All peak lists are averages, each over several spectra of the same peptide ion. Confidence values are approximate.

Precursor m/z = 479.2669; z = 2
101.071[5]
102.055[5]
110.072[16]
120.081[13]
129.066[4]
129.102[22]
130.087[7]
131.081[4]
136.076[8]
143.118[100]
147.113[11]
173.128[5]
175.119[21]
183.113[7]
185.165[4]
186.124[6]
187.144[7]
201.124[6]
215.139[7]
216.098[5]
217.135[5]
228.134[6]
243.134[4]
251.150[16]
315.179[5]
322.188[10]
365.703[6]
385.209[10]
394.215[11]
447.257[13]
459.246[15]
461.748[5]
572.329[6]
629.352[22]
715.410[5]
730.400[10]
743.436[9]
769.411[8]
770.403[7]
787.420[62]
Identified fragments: y1 +R at 175.12, y2 +F at 322.19, y3 +H at 459.25, y4 +L at 572.33, y5 +G at 629.35, y5++ at 315.18, y6 +T at 730.40, y6++ at 365.70, y7 +G at 787.42, y7++ at 394.22, b3 +GIG at 228.13, y7-H2O at 769.41, y7-H2O++ at 385.21, a2 at 143.12, internal GTG at 216.10, internal LH at 251.15, H immonium at 110.07, F immonium at 120.08, y7-H2O iso1 at 770.40
What it could be:
* GIGTGLHFR (confident, 99%)
Mods: none
Chemical formula: C43H68N14O11
Matched intensity: 70%
Bonds covered: 7 of 8
Source protein: UDP-4-amino-4-deoxy-L-arabinose--oxoglutarate aminotransferase (arnB, P77690)
Stretches of unproven order: G1-I2

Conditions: Sample organism: Escherichia coli. Fragmentation used: HCD.